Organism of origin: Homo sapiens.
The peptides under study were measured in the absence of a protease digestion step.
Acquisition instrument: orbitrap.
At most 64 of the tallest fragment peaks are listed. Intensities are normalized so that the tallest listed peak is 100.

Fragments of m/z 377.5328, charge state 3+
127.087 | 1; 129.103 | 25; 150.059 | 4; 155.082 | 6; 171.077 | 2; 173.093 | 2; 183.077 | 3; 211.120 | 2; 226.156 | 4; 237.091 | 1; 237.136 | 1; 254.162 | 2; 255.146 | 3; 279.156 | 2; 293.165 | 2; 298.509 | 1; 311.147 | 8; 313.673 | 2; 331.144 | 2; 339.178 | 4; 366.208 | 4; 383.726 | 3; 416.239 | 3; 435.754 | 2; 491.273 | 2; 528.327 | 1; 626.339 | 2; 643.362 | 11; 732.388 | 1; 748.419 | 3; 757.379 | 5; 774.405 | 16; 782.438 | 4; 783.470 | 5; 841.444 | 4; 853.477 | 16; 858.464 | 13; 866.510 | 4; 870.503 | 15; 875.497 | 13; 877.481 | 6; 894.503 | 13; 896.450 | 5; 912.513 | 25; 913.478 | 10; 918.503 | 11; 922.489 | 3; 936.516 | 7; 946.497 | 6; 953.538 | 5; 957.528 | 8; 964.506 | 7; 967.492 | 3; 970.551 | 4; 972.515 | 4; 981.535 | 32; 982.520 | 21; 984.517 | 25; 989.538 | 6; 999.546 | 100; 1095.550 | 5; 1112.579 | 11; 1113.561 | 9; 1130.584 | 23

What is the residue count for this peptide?
Residue count: 9.

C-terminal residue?
M, that is, methionine.

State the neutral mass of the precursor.
It comes to 1129.577 Da, via (m/z − 1.00728) × 3.

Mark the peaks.
981.535 = b8; 984.517 = y8-NH3; 1130.584 = prec; 774.405 = y6; 894.503 = b7; 913.478 = y7-NH3; 964.506 = b8-NH3; 877.481 = b7-NH3; 953.538 = a8; 757.379 = y6-NH3; 150.059 = y1; 866.510 = a7; 339.178 = y5^2; 183.077 = b2-H2O; 383.726 = b6^2; 173.093 = a2; 491.273 = b8^2; 237.091 = y2

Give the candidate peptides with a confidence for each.
EARPRRQSM
Assignment confidence: secure, 99%